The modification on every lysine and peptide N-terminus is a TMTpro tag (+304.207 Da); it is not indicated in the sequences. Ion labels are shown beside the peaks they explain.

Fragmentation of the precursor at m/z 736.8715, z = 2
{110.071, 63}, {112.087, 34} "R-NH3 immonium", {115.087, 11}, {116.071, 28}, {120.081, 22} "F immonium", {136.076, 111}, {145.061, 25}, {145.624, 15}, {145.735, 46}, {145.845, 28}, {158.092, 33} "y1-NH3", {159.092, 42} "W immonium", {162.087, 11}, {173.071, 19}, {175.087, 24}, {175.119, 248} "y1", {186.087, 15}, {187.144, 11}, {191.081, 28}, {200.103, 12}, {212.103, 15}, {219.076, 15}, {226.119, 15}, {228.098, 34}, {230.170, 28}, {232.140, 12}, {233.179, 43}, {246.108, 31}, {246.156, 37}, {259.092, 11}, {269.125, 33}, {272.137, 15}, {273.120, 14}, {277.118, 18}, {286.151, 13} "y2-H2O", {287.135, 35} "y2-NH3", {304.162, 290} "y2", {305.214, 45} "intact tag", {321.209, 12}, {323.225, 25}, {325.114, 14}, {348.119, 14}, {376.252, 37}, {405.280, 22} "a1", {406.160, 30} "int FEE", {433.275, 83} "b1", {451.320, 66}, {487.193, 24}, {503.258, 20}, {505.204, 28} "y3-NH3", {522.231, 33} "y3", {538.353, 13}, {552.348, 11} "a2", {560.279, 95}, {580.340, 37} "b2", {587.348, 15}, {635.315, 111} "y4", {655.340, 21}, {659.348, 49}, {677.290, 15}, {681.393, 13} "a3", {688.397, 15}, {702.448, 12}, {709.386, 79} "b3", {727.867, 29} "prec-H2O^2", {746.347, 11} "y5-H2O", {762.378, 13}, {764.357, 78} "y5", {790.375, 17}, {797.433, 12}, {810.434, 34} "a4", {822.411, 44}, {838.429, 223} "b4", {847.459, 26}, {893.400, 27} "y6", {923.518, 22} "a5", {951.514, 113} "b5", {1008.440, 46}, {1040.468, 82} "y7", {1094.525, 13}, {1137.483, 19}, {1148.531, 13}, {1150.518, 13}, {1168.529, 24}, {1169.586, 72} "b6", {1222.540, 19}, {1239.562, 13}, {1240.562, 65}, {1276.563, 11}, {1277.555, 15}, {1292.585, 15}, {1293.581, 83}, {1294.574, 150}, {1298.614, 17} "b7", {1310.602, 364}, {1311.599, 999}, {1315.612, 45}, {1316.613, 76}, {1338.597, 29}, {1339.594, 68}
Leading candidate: QFEEIW(diox)ER
Conf.: strong, 90%
Chemical formula: C60[13C]7H98N14[15N]2O21; Precursor mass error: +1.1 ppm; Cleavages seen: 7 of 7; Precursor neutral mass: 1471.728 Da; Order not fixed by the main ion series: none

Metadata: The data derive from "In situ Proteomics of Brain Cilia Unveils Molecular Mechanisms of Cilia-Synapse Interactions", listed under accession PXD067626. The sample under study is from Mus musculus. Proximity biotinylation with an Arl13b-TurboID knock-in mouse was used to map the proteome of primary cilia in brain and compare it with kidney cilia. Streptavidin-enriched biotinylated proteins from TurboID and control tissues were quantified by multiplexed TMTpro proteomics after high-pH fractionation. For digestion, trypsin was used. The peptide ions were fragmented by HCD.